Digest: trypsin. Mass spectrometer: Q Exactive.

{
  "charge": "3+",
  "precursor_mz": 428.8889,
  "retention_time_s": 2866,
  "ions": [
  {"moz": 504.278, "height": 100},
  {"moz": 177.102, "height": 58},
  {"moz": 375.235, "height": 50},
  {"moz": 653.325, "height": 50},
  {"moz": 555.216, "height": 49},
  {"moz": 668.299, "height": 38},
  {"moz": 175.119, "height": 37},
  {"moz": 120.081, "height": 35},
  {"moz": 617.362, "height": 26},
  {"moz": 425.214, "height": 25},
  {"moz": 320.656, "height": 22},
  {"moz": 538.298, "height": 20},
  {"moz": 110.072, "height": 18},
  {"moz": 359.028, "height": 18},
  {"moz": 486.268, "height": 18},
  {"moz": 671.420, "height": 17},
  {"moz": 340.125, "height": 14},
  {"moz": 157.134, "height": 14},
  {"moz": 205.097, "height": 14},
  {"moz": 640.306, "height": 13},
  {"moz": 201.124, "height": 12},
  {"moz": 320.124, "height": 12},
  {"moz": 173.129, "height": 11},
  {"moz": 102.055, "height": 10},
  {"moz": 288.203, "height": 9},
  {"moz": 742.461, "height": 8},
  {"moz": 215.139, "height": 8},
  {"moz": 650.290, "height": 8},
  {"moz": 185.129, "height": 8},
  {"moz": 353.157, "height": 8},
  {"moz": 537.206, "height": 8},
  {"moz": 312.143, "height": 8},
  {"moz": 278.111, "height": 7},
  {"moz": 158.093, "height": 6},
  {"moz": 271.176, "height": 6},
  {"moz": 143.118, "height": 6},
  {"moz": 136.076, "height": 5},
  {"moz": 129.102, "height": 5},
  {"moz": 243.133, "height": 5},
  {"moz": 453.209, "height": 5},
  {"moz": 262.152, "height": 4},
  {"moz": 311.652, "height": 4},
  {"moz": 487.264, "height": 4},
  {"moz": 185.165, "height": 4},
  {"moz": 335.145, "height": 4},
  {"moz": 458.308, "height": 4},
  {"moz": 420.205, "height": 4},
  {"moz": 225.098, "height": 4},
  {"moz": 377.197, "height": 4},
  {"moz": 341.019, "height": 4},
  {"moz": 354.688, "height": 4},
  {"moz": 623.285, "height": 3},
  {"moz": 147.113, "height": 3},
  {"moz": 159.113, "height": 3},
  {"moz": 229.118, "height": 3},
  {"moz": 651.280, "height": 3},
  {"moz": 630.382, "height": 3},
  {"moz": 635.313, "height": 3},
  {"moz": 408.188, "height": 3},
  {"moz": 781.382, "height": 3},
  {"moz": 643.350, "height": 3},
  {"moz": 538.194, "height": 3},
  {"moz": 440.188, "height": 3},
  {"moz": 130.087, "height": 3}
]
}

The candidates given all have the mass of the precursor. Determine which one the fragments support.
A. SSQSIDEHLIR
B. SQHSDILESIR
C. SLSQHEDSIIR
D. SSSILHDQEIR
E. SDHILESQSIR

B.

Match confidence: 99%
Annotated peaks:
m/z 175.119: y(1)
m/z 288.203: y(2)
m/z 375.235: y(3)
m/z 504.278: y(4)
m/z 617.362: y(5)
m/z 353.157: b(3)
m/z 440.188: b(4)
m/z 555.216: b(5)
m/z 278.111: b(5)²⁺
m/z 668.299: b(6)
m/z 781.382: b(7)
m/z 158.093: y(1)-NH3
m/z 271.176: y(2)-NH3
m/z 486.268: y(4)-H2O
m/z 335.145: b(3)-H2O
m/z 537.206: b(5)-H2O
m/z 538.194: b(5)-NH3
m/z 650.290: b(6)-H2O
m/z 640.306: a(6)
m/z 173.129: internal-SI-CO
m/z 201.124: internal-SI
m/z 215.139: internal-LE-CO
m/z 225.098: internal-HS
m/z 229.118: internal-DI
m/z 243.133: internal-LE
m/z 340.125: internal-HSD
m/z 453.209: internal-HSDI
m/z 102.055: imm E
m/z 110.072: imm H